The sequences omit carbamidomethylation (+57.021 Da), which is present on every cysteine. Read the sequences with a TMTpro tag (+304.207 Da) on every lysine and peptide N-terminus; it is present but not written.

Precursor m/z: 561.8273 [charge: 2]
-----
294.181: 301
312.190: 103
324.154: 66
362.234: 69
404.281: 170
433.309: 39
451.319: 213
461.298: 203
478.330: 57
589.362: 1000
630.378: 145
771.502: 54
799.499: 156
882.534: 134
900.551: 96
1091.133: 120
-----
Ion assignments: 324.15: y3 +TFG; 362.23: b1 +G; 461.30: b2 +V; 589.36: b3 +Q; 799.50: b5 +PL; 900.55: b6 +T; 882.53: b6-H2O; 433.31: a2; 771.50: a5; 294.18: PLT-H2O internal; 312.19: PLT internal
Sequence: GVQPLTFG (0.99)
Modifications: only the fixed ones
Molecular formula: C46[13C]7H84N10[15N]2O14
Monoisotopic mass: 1121.6405 Da
Precursor mass error: -0.4 ppm
Backbone bonds with an ion: 5 of 7
Protein: Cytochrome c oxidase assembly factor 7 (COA7, Q96BR5)
Taxon: Homo sapiens
Observed mass: 1121.640 Da
Stretches of unproven order: P4-L5, F7-G8

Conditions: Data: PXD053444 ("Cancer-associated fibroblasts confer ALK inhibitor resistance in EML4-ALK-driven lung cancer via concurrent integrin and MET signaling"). Species sampled: Homo sapiens. The sample: run type: fraction series; extract: whole proteome (no phospho-enrichment); tmt channels: vehicle (DMSO) or ALK inhibitor (AL1), monoculture or coculture with fibroblasts, 4 replicates each; fraction: 16. The protease here was trypsin. Spectrometer: Q Exactive.